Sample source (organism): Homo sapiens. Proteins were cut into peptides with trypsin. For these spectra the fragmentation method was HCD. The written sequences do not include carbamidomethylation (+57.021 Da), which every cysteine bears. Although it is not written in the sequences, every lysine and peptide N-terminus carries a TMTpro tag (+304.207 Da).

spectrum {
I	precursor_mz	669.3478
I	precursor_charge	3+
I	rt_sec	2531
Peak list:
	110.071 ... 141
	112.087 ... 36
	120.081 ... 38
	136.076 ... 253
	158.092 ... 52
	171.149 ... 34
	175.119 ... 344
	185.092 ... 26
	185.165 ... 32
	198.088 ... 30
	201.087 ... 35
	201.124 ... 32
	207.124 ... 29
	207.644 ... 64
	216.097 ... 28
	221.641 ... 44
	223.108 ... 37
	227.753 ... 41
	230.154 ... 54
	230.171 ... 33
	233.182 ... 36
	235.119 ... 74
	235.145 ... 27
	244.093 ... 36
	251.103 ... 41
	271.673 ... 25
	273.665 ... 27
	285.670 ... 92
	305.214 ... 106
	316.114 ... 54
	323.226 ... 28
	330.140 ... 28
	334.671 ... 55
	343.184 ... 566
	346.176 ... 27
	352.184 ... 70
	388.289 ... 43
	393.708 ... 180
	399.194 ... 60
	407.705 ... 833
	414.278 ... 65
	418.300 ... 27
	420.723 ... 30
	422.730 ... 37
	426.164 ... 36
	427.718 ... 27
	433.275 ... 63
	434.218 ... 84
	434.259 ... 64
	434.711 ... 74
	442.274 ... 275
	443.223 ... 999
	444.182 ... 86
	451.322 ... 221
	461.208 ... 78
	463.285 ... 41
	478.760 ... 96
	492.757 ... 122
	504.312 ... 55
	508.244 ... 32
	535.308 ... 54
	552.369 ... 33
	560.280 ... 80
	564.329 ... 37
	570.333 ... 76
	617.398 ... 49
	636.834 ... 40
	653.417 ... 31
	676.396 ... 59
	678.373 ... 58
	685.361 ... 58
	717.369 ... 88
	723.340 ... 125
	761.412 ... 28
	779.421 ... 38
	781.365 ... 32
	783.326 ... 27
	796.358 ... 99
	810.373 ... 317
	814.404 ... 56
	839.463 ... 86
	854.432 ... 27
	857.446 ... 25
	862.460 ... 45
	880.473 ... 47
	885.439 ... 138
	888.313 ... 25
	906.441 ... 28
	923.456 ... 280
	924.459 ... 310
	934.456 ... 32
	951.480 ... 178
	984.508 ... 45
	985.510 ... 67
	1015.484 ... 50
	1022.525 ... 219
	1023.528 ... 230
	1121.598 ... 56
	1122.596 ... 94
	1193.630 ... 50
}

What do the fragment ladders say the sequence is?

Precursor m/z = 669.3478, charge = 3+, neutral mass = 2005.022 Da.

In the y series, reading runs from the C-terminus and begins at water plus a proton (19.018):
y1 175.119: +156.101 = R
y ion 461.208: +286.089 = residues not identified by this step
y ion 560.280: +99.072 = V
y ion 723.340: +163.060 = Y
y ion 810.373: +87.033 = S
y ion 923.456: +113.083 = L/I
y ion 1022.525: +99.069 = V
y ion 1121.598: +99.073 = V
Difference between MH+ and the last y ion: 884.43 = residues not identified by this step

We read the b series from the N-terminus, starting from a proton (1.007):
b1 442.274: +441.267 = H with the terminal +304.21
b2 570.333: +128.059 = Q
b3 685.361: +115.028 = D
b4 814.404: +129.043 = E
b5 885.439: +71.035 = A
b6 984.508: +99.069 = V

From these steps alone: HQDEAVVLSYV<gap 286.089>R. Leu and Ile weigh the same, so both are written L.

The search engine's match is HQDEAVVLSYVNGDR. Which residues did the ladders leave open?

NGD weighs 286.091, for the gap of 286.089.
The whole peptide comes to 2005.019 Da, against 2005.022 measured.

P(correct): 0.99
Ion assignments:
- 175.12: y1
- 461.21: y4
- 560.28: y5
- 723.34: y6
- 810.37: y7
- 923.46: y8
- 1022.53: y9
- 1121.60: y10
- 442.27: b1
- 221.64: b1^2+
- 570.33: b2
- 285.67: b2^2+
- 685.36: b3
- 343.18: b3^2+
- 814.40: b4
- 407.71: b4^2+
- 885.44: b5
- 443.22: b5^2+
- 984.51: b6
- 492.76: b6^2+
- 158.09: y1-NH3
- 330.14: y3-NH3
- 444.18: y4-NH3
- 906.44: y8-NH3
- 334.67: b3-NH3^2+
- 399.19: b4-NH3^2+
- 434.22: b5-H2O^2+
- 434.71: b5-NH3^2+
- 414.28: a1
- 857.45: a5
- 201.09: internal EA
- 201.12: internal LS
- 216.10: internal QD-CO
- 223.11: internal SY-CO
- 244.09: internal QD
- 251.10: internal SY
- 316.11: internal DEA
- 110.07: imm(H)
- 112.09: imm(R-NH3)
- 136.08: imm(Y)
- 305.21: tag ion
- 924.46: y8 isotope
- 1023.53: y9 isotope